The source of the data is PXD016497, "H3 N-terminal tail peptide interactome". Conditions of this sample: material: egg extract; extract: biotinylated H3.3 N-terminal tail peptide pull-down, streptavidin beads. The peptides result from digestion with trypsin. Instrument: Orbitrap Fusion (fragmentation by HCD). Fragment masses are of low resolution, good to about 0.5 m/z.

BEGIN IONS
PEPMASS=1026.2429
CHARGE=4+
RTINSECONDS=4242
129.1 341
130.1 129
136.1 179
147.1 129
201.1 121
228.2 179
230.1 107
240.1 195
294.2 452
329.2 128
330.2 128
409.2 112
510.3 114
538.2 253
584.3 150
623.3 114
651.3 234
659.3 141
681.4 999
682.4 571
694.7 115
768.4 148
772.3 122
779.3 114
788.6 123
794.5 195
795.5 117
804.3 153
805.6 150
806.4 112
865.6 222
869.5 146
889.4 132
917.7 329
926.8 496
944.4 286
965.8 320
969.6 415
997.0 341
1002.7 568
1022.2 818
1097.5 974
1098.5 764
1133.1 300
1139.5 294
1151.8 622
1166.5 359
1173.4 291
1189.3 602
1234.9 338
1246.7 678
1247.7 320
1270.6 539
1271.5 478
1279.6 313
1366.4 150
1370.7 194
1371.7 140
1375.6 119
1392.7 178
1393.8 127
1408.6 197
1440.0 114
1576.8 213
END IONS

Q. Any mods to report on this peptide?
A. No reportable modification.

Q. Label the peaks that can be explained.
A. 147.1 (y1 +K), 294.2 (y2 +F), 409.2 (y3 +D), 1097.5 (y9), 965.8 (y24^3+), 1189.3 (y30^3+), 1234.9 (y31^3+ +H), 538.2 (b5), 651.3 (b6 +L), 779.3 (b7 +Q), 804.3 (b14^2+), 788.6 (b21^3+), 1246.7 (b22^2+ +E), 1375.6 (b24^2+ +KE), 1002.7 (b26^3+ +QQ), 1139.5 (b30^3+), 1270.6 (b33^3+ +MFD), 129.1 (y1-H2O), 1366.4 (b24-H2O^2+), 510.3 (a5), 623.3 (a6), 201.1 (a2 or b4^2+), 1173.4 (b21-H2O^2+ or b21-NH3^2+), 1098.5 (y9 M+1)

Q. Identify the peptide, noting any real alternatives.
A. DLTAHLQEVNSELRNQQEASVEKEQQPSPEMFDFK (99%)

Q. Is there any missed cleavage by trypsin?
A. n = 2; after R14 and K23.

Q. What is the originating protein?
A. Dynactin subunit 1 (dctn1, Q6PCJ1), residues 480 to 514 (shared; other genes: 1).